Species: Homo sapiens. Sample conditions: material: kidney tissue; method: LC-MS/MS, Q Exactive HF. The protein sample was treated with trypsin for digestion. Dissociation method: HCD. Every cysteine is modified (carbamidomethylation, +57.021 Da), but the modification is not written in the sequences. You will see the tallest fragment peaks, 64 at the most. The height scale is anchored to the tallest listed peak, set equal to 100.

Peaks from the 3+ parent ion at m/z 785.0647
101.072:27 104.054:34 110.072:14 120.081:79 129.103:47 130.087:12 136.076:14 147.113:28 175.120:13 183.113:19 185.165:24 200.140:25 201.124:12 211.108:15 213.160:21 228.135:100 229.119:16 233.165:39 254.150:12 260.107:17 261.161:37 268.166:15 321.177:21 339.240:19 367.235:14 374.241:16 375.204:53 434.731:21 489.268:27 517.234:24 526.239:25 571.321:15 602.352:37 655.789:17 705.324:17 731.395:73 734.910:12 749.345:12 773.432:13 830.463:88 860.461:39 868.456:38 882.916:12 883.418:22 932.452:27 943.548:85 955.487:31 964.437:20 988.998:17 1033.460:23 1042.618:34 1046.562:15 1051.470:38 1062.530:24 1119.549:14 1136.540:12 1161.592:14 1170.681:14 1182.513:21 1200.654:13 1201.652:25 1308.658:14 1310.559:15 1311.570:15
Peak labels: y1 at 147.113, y3 at 374.241, y4 at 489.268, y5 at 602.352, y6 at 731.395, y7 at 830.463, y8 at 943.548, y9 at 1042.618, y10 at 1170.681, b6 at 749.345, b8 at 964.437, b9 at 1051.470, b9^2 at 526.239, b10 at 1182.513, b11^2 at 655.789, b12^2 at 705.324, y1-H2O at 129.103, y1-NH3 at 130.087, b9-H2O at 1033.460, b9-H2O^2 at 517.234, int(VL-CO) at 185.165, int(QV-CO) at 200.140, int(VE-CO) at 201.124, int(VE-H2O) at 211.108, int(VL) at 213.160, int(QV) at 228.135, int(VE) at 229.119, int(MQ) at 260.107, Q immonium at 101.072, M immonium at 104.054, F immonium at 120.081
Best candidate: KFEQDTSQSMQVLVEIDQVK selected as M+1
Confidence: 90%
Elemental formula: C101H166N26O36S; Intensity explained: 60%; Cleavages seen: 12 of 19; Protein: Conserved oligomeric Golgi complex subunit 7 (COG7, P83436); Protein's organism: Homo sapiens; Observed mass: 2352.172 Da (M+1 peak)